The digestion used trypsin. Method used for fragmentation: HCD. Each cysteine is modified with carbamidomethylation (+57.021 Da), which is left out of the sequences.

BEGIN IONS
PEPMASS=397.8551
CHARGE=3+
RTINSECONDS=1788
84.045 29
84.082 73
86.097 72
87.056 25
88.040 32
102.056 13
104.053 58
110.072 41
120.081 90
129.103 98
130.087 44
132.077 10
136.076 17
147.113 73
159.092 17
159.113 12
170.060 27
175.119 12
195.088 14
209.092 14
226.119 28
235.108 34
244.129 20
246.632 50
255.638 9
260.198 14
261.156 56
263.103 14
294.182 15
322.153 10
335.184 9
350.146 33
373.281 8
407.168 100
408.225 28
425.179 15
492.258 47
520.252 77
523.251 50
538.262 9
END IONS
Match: ETHGLMDFNK
Confidence in the match: 99%
Modified residues: none; Molecular formula: C51H78N14O17S; Theoretical neutral mass: 1190.5390 Da; Matched intensity: 79%; Bonds covered: 6 of 9; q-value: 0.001; Order taken from the database: E1-G4
Peak assignments:
- 147.113: y_1
- 261.156: y_2
- 408.225: y_3
- 523.251: y_4
- 425.179: b_4
- 538.262: b_5
- 129.103: y_1-H2O
- 130.087: y_1-NH3
- 244.129: y_2-NH3
- 350.146: b_3-H2O
- 407.168: b_4-H2O
- 520.252: b_5-H2O
- 102.056: a_1
- 195.088: internal HG
- 235.108: internal DF-CO
- 263.103: internal DF
- 84.045: immonium E-H2O
- 84.082: immonium K-NH3
- 86.097: immonium L/I
- 87.056: immonium N
- 88.040: immonium D
- 104.053: immonium M
- 110.072: immonium H
- 120.081: immonium F